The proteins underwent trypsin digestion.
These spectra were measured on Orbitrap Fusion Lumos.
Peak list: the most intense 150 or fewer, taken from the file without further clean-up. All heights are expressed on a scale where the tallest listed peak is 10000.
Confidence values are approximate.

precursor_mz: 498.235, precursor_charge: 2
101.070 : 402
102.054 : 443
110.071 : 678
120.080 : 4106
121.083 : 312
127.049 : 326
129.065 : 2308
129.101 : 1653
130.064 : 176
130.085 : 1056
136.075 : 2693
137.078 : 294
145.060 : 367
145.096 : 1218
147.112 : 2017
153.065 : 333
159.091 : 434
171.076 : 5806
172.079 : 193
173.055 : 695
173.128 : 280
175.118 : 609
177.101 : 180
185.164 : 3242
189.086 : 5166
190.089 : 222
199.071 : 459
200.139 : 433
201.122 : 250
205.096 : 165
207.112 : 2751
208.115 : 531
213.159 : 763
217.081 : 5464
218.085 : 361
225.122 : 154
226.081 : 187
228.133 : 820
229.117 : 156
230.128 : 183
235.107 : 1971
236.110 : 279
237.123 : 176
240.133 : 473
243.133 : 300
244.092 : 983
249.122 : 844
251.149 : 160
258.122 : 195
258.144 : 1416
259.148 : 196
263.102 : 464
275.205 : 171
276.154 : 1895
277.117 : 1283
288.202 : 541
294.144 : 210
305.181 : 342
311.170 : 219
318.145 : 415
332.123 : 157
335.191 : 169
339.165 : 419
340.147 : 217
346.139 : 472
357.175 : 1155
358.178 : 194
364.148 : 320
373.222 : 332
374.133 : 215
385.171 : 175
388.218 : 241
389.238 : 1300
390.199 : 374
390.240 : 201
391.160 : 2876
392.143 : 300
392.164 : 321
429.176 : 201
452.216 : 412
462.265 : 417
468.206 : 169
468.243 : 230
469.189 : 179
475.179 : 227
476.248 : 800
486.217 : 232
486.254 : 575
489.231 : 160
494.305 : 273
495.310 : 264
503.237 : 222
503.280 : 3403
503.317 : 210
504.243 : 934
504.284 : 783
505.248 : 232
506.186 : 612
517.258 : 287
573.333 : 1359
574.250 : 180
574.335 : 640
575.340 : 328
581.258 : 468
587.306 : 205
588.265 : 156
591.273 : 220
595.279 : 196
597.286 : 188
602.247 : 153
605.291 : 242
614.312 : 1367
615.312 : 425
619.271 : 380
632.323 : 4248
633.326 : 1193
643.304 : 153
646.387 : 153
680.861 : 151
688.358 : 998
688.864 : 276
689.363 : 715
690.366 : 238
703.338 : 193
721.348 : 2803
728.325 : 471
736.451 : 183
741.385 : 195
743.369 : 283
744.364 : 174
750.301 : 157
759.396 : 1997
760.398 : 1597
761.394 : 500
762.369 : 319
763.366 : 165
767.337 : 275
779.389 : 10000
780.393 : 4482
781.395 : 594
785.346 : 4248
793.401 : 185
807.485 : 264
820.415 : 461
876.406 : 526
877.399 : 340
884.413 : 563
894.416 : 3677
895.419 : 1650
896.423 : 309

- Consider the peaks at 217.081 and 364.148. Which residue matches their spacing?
  That is a gap of 147.067, so it matches phenylalanine (F) (residue mass 147.068).

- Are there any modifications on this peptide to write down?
  The answer is no.

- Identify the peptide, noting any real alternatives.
  TDFENLEK
Conf.: firm, 99%
Runners-up: n/a

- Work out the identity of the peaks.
  y1 = 147.112 | y2 = 276.154 | y3 = 389.238 | y4 = 503.280 | y5 = 632.323 | y6 = 779.389 | y6++ = 390.199 | y7 = 894.416 | b2 = 217.081 | b3 = 364.148 | y1-H2O = 129.101 | y1-NH3 = 130.085 | y2-H2O = 258.144 | y4-NH3 = 486.254 | y5-H2O = 614.312 | y6-NH3 = 762.369 | y7-H2O = 876.406 | b2-H2O = 199.071 | b3-H2O = 346.139 | b4-H2O = 475.179 | a2 = 189.086 | prec-H2O++ = 489.231 | internal-NL-CO = 200.139 | internal-LE-H2O = 225.122 | internal-EN-H2O = 226.081 | internal-NL = 228.133 | internal-DF-CO = 235.107 | internal-LE = 243.133 | internal-EN = 244.092 | internal-FE-CO = 249.122 | internal-DF = 263.102 | internal-FE = 277.117 | internal-ENL-H2O = 339.165 | internal-ENL = 357.175 | internal-DFE-H2O = 374.133 | internal-FEN = 391.160 | internal-DFE = 392.143 | internal-ENLE = 486.217 | internal-FENL = 504.243 | internal-DFEN = 506.186 | immonium E = 102.054 | immonium F = 120.080 | immonium F isotope = 121.083 | a2 isotope = 190.089 | b2 isotope = 218.085 | internal-DF-CO isotope = 236.110 | y2-H2O isotope = 259.148 | internal-ENL isotope = 358.178 | y3 isotope = 390.240 | internal-FEN isotope = 392.164 | y4 isotope = 504.284 | internal-FENL isotope = 505.248 | y5-H2O isotope = 615.312 | y5 isotope = 633.326 | y6-NH3 isotope = 763.366 | y6 isotope = 780.393 | y6 2nd isotope = 781.395 | y7 isotope = 895.419 | y7 2nd isotope = 896.423

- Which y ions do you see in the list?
  y1, y2, y3, y4, y5, y6 and y7.

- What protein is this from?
  Alkyl hydroperoxide reductase/ Thiol specific antioxidant/ Mal allergen (Fjoh_1249, A5FKJ3), residues 147 to 154.

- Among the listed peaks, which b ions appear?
  b2 and b3.

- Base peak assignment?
  For m/z 779.389, the assignment is y6: the last 6 residues (FENLEK), charge 1+.